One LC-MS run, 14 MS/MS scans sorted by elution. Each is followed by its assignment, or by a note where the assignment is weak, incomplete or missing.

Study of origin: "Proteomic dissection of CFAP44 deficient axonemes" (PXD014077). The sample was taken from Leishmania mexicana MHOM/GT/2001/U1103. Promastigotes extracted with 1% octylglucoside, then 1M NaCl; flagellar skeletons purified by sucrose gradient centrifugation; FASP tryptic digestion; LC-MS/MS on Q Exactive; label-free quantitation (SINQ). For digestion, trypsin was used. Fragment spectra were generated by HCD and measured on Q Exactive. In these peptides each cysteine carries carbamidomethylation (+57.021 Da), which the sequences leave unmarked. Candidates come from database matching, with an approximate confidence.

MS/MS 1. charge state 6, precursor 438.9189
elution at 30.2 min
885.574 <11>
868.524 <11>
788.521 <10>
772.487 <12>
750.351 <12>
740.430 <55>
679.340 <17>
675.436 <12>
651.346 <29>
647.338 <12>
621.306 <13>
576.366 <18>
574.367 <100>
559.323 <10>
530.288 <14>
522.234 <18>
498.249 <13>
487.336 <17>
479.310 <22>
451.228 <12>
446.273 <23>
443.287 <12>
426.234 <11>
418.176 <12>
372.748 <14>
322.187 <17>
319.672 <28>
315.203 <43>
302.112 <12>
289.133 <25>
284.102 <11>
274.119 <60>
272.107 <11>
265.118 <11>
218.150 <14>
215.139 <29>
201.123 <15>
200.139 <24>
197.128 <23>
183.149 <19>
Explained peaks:
ion	m/z
y2-H2O	200.14
y2-NH3	201.12
y2	218.15
b2-NH3	272.11
b2	289.13
y3	315.20
b3	418.18
internal PINT	426.23
internal PPRK	479.31
y5	530.29
y7	740.43
y8	868.52
Sequences that fit:
1) KCESQELPPRKPPVIKPINTPAK picked at isotope +1, 0.90
Theoretical neutral mass: 2626.4629 Da | Residues the ladder does not order: K1-C2, S4-I15, P17-I18, N19-T20, A22-K23

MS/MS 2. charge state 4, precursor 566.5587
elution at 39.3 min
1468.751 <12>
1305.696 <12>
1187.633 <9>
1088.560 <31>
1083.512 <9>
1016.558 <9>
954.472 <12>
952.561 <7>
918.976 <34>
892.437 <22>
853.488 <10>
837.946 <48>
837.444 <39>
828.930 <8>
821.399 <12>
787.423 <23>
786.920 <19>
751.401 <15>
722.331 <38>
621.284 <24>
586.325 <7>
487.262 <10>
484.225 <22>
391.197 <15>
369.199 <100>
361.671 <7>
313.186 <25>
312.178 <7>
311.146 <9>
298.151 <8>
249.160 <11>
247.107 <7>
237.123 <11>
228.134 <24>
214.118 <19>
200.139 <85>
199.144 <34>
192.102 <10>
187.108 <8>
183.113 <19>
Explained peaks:
ion	m/z
b2	199.14
internal NL-CO	200.14
internal VN	214.12
internal NL	228.13
y8 3+	298.15
y5 2+	311.15
y2	312.18
b3	313.19
y6 2+	361.67
y3	369.20
internal NLY	391.20
y4	484.23
y5	621.28
y6	722.33
y14 2+	751.40
y15 2+	786.92
y15 2+ iso1	787.42
y7	821.40
y16-NH3 2+	828.93
y16 2+	837.44
y16 2+ iso1	837.95
y8	892.44
y17 2+	918.98
y10	1088.56
y11	1187.63
Sequences that fit:
1) VVNLYTATGRVPVAVTHDGHR picked at isotope +1, 0.99
Theoretical neutral mass: 2261.2029 Da | Residues the ladder does not order: T8-R10, P12-V13, H20-R21

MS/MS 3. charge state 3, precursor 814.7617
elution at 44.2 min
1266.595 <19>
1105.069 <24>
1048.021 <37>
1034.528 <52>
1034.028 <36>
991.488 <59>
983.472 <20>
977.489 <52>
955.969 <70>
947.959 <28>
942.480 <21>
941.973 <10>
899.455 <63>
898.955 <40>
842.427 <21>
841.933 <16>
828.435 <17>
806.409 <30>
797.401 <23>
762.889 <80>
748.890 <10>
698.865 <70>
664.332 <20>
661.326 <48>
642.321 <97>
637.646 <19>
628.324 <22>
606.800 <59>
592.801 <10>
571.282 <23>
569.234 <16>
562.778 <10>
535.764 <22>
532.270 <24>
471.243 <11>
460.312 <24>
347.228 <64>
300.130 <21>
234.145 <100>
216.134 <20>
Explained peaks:
ion	m/z
y2-H2O	216.13
y2	234.15
internal ANN	300.13
y3	347.23
y4	460.31
b7 2+	471.24
b8 2+	535.76
b9 2+	571.28
b10 2+	606.80
b11 2+	642.32
b12 2+	698.87
b13 2+	762.89
b14-H2O 2+	797.40
b14 2+	806.41
b15 2+	841.93
b15 2+ iso1	842.43
b16 2+	898.96
b16 2+ iso1	899.46
b17 2+	955.97
b18 2+	991.49
b19 2+	1048.02
b11-NH3	1266.60
Sequences that fit:
1) RLREQEEEAAALQSANNALLSK picked at isotope +1, 0.99
Theoretical neutral mass: 2440.2670 Da | Residues the ladder does not order: R1-E7, S21-K22

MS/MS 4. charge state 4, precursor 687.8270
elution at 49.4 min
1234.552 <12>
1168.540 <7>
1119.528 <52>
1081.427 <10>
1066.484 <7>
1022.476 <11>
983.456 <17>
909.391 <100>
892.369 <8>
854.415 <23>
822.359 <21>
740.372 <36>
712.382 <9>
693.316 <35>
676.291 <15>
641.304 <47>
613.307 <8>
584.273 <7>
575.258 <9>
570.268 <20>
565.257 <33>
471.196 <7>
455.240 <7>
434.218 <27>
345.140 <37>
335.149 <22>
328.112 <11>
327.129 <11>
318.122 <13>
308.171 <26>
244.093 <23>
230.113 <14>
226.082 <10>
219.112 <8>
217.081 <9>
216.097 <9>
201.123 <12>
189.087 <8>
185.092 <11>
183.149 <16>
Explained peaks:
ion	m/z
internal SE-CO	189.09
internal TV	201.12
internal NE-CO	216.10
internal SE	217.08
internal NE-H2O	226.08
internal TQ	230.11
internal NE	244.09
b3	308.17
y2-NH3	318.12
internal NET-H2O	327.13
y2	335.15
internal NET	345.14
y3	434.22
b4	455.24
internal AHFD	471.20
y4	565.26
b5	570.27
b11-H2O 2+	584.27
a6	613.31
b6	641.30
y5-NH3	676.29
y5	693.32
a7	712.38
b7	740.37
y6	822.36
b8	854.42
y7-NH3	892.37
y7	909.39
b9	983.46
y8	1022.48
y9	1119.53
y10	1234.55
Sequences that fit:
1) VAHFDAVNETTVTQDPISEQMVCR picked at isotope +1, 0.99
Theoretical neutral mass: 2746.2691 Da | Residues the ladder does not order: V1-H3, T10-Q14, C23-R24

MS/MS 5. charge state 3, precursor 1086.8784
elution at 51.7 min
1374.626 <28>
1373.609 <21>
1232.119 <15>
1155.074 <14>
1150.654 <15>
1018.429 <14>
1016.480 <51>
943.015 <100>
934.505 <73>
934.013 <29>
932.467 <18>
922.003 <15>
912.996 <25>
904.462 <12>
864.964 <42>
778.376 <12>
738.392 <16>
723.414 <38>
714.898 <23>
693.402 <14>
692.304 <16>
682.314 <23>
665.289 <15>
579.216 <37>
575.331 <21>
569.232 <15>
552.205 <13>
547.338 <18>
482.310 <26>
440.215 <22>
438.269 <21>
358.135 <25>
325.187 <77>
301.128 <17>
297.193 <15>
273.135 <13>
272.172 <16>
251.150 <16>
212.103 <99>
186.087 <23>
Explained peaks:
ion	m/z
b2	186.09
internal PN	212.10
internal LH	251.15
y2	272.17
internal HY-CO	273.14
internal HY	301.13
internal PNI	325.19
b4	358.14
internal PNIL	438.27
internal DPNI	440.22
y4	482.31
b6-NH3	552.21
b6	569.23
internal PNILH	575.33
internal HYYD	579.22
b7-NH3	665.29
b7	682.31
y13-NH3 2+	714.90
y13 2+	723.41
internal PNILHY	738.39
b8-NH3	778.38
a9	904.46
b9	932.47
y17-H2O 2+	934.01
y17-NH3 2+	934.51
y17 2+	943.02
y20-NH3 2+	1155.07
y21 2+	1232.12
b12	1373.61
Sequences that fit:
1) NAGDPNILHYYDPNIDSMPAAPPRRPIPR picked at isotope +1, 0.90
Theoretical neutral mass: 3256.6200 Da | Residues the ladder does not order: N1-A2, G3-D4, P5-N6, Y10-D12, P13-D16, S17-R25, P26-I27, P28-R29

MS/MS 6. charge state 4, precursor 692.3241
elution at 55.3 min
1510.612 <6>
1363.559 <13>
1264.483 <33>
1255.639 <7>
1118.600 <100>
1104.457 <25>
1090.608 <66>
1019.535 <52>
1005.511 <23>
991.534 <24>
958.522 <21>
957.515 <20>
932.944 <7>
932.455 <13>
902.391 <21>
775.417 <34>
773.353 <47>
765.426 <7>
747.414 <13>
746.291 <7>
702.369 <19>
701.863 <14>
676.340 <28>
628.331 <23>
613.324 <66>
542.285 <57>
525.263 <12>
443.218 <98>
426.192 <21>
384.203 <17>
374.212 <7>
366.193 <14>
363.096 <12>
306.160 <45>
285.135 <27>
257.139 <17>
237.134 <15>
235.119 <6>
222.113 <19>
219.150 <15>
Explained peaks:
ion	m/z
y3 2+	222.11
internal VH	237.13
internal HF-CO	257.14
internal HF	285.14
y2	306.16
internal CSD	363.10
internal FVH	384.20
y3-NH3	426.19
y3	443.22
y4-NH3	525.26
y4	542.29
y5	613.32
b11 2+	628.33
b6	676.34
b12 2+	701.86
b12 2+ iso1	702.37
a7	747.41
y6	773.35
b7	775.42
y7	902.39
b16 2+	932.46
a9	991.53
b9	1019.54
a10	1090.61
y9	1104.46
b10	1118.60
b11	1255.64
y10	1264.48
y11	1363.56
y12	1510.61
Sequences that fit:
1) IAGYRDVPFVHFVCSDECAVHMR picked at isotope +1, 0.99
Theoretical neutral mass: 2764.2672 Da | Residues the ladder does not order: I1-D6, P8-F9, S15-D16, M22-R23

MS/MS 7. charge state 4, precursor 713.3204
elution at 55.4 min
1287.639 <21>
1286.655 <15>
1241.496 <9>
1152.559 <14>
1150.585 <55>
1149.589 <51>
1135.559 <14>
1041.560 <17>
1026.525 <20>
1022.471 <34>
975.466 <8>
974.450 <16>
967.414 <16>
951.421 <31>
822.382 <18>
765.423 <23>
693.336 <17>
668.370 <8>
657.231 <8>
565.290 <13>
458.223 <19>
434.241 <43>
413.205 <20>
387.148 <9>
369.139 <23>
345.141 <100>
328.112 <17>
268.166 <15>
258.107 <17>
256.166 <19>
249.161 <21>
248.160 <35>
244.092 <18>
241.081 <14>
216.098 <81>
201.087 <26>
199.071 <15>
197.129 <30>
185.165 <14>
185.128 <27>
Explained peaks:
ion	m/z
internal IA	185.13
b2-NH3	199.07
internal AE	201.09
b2	216.10
internal NE	244.09
y2	248.16
internal EQ	258.11
b3-NH3	328.11
b3	345.14
internal EEQ-H2O	369.14
internal EEQ	387.15
y3	434.24
b4	458.22
y4	565.29
y5	693.34
y6	822.38
y7	951.42
y8	1022.47
y9	1135.56
Sequences that fit:
1) TNEIQNVAM(ox)HDGEMQIAEEQMWTK picked at isotope +1, 0.50
2) TNEIQNVAMHDGEM(ox)QIAEEQMWTK picked at isotope +1, 0.40

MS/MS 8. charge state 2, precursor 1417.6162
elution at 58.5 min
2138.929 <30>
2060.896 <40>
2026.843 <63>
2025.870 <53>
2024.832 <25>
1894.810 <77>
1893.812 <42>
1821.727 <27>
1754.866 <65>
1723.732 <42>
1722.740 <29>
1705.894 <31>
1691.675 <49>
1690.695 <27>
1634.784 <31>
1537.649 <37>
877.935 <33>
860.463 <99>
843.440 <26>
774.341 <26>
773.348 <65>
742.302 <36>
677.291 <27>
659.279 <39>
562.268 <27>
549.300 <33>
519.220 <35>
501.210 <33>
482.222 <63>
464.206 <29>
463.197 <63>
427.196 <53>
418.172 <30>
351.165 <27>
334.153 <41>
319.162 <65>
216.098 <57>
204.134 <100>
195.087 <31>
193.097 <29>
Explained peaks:
ion	m/z
y2	204.13
b3	216.10
y3	319.16
b5-H2O	418.17
y4-H2O	464.21
y4	482.22
b6-H2O	519.22
b8-H2O	677.29
y7	773.35
y14	1722.74
y14 iso1	1723.73
y16	1893.81
y16 iso1	1894.81
y17	2024.83
Sequences that fit:
1) TGGYGTGTLMGNWSEERFDAGYYDGK picked at isotope +2, 0.85
Theoretical neutral mass: 2831.2133 Da | Residues the ladder does not order: T1-G3, Y4-L9, G11-N12, W13-D19, A20-Y22, G25-K26

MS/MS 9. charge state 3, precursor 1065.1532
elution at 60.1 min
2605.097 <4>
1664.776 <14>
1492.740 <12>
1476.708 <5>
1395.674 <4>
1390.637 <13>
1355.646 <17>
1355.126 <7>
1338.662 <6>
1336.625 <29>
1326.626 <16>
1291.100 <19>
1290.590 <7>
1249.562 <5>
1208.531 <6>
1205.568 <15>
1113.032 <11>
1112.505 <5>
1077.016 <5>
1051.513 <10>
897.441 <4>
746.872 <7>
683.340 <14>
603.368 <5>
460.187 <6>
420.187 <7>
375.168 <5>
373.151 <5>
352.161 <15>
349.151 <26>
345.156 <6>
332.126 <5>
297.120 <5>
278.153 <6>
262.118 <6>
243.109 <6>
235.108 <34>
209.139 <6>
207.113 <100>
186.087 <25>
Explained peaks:
ion	m/z
internal NA	186.09
a2	207.11
b2	235.11
internal NAG	243.11
internal FN	262.12
y2	278.15
b3-NH3	332.13
b3	349.15
b4	420.19
b5-NH3	460.19
y5	683.34
y12 2+	746.87
y18 2+	1077.02
y20 2+	1205.57
y12	1492.74
Sequences that fit:
1) SFNAGASM(ox)WATMEALDRPGMPRDELYMK picked at isotope +2, 0.90
Theoretical neutral mass: 3190.4344 Da | Residues the ladder does not order: S1-F2, G5-M8, W9-A10, T11-D16, R17-D23, E24-Y26, M27-K28

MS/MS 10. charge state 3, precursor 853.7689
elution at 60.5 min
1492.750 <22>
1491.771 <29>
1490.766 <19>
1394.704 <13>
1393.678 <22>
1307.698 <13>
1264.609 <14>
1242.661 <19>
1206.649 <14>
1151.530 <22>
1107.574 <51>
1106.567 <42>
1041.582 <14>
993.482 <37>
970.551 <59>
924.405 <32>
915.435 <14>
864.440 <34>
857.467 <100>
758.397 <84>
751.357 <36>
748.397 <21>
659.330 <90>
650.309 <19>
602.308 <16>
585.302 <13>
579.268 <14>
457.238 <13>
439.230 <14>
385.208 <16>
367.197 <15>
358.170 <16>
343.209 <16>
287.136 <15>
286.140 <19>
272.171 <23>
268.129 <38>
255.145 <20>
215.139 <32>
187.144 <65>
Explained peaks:
ion	m/z
y2-NH3	255.15
y2	272.17
b4	287.14
y3	343.21
b5	358.17
b6-H2O	439.23
b6	457.24
b7	585.30
y5	602.31
y6	659.33
y7	758.40
y8	857.47
b10	915.44
y9	970.55
y10	1041.58
y12	1242.66
Sequences that fit:
1) ATGGAVQAMQATSAASNAIVVGMQAPR picked at isotope +1, 0.99
Theoretical neutral mass: 2557.2741 Da | Residues the ladder does not order: A1-G4, A8-Q10, A11-A15, S16-N17, M23-Q24, P26-R27

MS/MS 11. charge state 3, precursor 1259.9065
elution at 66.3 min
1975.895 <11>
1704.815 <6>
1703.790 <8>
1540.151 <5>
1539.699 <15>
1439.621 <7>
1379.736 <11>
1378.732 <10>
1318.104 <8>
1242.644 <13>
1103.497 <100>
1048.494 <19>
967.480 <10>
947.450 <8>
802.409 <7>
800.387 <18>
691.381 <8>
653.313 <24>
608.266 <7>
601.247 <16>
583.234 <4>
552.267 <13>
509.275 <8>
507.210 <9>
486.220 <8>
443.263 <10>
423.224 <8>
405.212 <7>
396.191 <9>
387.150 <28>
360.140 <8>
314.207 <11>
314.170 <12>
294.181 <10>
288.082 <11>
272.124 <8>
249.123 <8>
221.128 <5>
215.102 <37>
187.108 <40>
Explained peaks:
ion	m/z
a2	187.11
b2	215.10
internal VDG	272.12
internal DGD	288.08
b3	314.17
internal VDGD	387.15
b5	486.22
b6-H2O	583.23
b6	601.25
y8	1103.50
y22 2+	1318.10
y25 2+	1439.62
y27 2+	1539.70
Sequences that fit:
1) DVVDGDVAEAATGSFAQGPCVVQ(deam)ERDPWMYSYTR, 0.20
2) DVVDGDVAEAATGSFAQGPCVVQERDPWMYSYTR picked at isotope +1, 0.20
3) DVVDGDVAEAATGSFAQ(deam)GPCVVQERDPWMYSYTR, 0.15

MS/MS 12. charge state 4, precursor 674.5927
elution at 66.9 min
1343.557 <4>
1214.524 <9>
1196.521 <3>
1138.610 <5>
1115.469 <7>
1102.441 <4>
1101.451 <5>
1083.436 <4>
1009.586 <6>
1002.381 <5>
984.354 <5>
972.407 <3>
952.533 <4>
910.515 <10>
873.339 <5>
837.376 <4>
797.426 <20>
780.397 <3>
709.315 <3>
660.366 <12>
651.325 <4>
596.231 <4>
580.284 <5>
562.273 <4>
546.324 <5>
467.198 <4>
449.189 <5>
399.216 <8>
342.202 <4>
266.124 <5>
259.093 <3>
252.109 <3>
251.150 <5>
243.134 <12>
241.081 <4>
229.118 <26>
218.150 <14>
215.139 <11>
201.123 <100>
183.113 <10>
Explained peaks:
ion	m/z
a2	201.12
internal TI	215.14
y2	218.15
b2	229.12
internal EE-H2O	241.08
internal LE	243.13
internal LH	251.15
internal HN	252.11
internal EE	259.09
internal HQ	266.12
b3	342.20
y7 2+	399.22
internal HNNT	467.20
y5	546.32
y6	660.37
y7-NH3	780.40
y7	797.43
y8	910.52
y9	1009.59
y10	1138.61
Sequences that fit:
1) DLLEEEAHQYDVLEVLHNNTIAK picked at isotope +2, 0.90
Theoretical neutral mass: 2692.3344 Da | Residues the ladder does not order: D1-L2, E4-L13, N19-I21, A22-K23

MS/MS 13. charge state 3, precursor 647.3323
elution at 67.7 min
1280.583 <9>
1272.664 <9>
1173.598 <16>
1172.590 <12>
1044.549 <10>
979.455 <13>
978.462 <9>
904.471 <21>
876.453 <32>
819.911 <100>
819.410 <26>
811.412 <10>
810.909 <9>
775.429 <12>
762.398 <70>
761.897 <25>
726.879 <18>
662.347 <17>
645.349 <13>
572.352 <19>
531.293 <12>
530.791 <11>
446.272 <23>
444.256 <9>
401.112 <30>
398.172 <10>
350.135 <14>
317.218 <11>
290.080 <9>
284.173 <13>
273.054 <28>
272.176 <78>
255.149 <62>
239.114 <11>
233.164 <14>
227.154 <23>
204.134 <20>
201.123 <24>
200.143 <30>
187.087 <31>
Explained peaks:
ion	m/z
a2	272.18
internal DAY	350.14
y4	446.27
y9 2+	530.79
y9 2+ iso1	531.29
y6	662.35
y13 2+	761.90
y13 2+ iso1	762.40
y7	775.43
y14 2+	819.41
y14 2+ iso1	819.91
y8	904.47
y10-NH3	1172.59
y10-NH3 iso1	1173.60
Sequences that fit:
1) WIDAYVERELSESLAR picked at isotope +3, 0.90
Theoretical neutral mass: 1935.9690 Da | Residues the ladder does not order: W1-I2, A4-E7, S11-E12, S13-R16

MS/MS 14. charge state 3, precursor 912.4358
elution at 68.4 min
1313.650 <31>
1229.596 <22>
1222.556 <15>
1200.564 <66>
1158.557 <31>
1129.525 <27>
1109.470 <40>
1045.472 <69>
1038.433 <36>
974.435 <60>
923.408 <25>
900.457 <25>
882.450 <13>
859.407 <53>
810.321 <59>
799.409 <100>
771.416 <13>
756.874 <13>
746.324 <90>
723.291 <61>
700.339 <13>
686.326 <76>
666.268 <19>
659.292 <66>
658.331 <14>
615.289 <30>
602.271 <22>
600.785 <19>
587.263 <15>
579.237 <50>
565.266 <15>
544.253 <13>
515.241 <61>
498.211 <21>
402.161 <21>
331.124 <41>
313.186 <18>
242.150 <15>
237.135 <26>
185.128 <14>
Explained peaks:
ion	m/z
internal AI	185.13
b2	237.14
internal LQ	242.15
internal ALQ	313.19
internal TGGD	331.12
y4-CH4SO	515.24
b5	544.25
b12 2+	565.27
y4	579.24
b13 2+	600.79
y5-CH4SO	602.27
b6	615.29
a7	658.33
y6-CH4SO	659.29
y5	666.27
b7	686.33
y6	723.29
y7-CH4SO	746.32
b16 2+	756.87
a8	771.42
b8	799.41
y7	810.32
y8-CH4SO	859.41
b9-H2O	882.45
b9	900.46
y8	923.41
y9-CH4SO	974.44
y9	1038.43
y10-CH4SO	1045.47
y10	1109.47
b12	1129.53
y11-CH4SO	1158.56
b13	1200.56
y11	1222.56
y12-CH4SO	1229.60
b14	1313.65
Sequences that fit:
1) VHGSYAAITGGDALQALADLSGSPM(ox)CR picked at isotope +1, 0.99
Theoretical neutral mass: 2733.2850 Da | Residues the ladder does not order: V1-H2, G3-Y5, G10-D12, Q15-A16, P24-R27